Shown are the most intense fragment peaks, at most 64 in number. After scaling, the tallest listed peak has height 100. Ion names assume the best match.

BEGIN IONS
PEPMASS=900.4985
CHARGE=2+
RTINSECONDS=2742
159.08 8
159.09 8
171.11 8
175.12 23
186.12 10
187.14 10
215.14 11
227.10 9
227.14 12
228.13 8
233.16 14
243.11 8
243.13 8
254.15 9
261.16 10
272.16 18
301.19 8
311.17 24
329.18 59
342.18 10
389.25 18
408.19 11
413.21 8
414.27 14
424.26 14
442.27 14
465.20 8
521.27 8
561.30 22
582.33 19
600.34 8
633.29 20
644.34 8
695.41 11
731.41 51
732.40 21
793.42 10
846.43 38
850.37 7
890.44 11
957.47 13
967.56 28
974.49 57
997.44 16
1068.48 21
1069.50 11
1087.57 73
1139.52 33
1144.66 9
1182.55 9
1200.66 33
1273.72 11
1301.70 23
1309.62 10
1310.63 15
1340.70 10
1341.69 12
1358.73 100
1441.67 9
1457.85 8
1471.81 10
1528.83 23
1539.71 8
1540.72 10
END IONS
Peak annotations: y1 = 175.12, y3 = 389.25, y5 = 561.30, y7 = 731.41, y8 = 846.43, y9 = 974.49, y10 = 1087.57, y11 = 1200.66, y12 = 1301.70, y13 = 1358.73, y14 = 1471.81, y15 = 1528.83, b2 = 159.08, b3 = 272.16, b4 = 329.18, b5 = 442.27, b7 = 600.34, y9-NH3 = 957.47, y13-NH3 = 1341.69, b3-H2O = 254.15, b4-H2O = 311.17, b5-H2O = 424.26, b7-H2O = 582.33, b8-H2O = 695.41, a4 = 301.19, a5 = 414.27, internal IG = 171.11, internal TL-CO = 187.14, internal TL = 215.14, internal GIG = 228.13
First choice: SAIGIGTLLQDGLGDTIR [0.99]
Modifications: none
Molecular formula: C77H134N22O27
Calculated monoisotopic mass: 1798.9789 Da
Mass error: +2.0 ppm
Matched intensity: 64%
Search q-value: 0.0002
Precursor neutral mass: 1798.982 Da

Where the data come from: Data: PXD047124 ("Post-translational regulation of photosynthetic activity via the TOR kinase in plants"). The sample was taken from Nicotiana benthamiana. Agroinfiltrated leaves; biotin-labelled proteins enriched on streptavidin beads, or GFP-fusions immunoprecipitated with anti-GFP nanobody beads; on-bead or S-trap trypsin digestion; C18 nanoLC, Q Exactive Plus positive mode, top-10 DDA. Experimental condition: material: leaf; treatment: biotin labelling; time: 2 h; extract: streptavidin enrichment of biotinylated proteins. The protease used was trypsin. Fragmentation was done with HCD.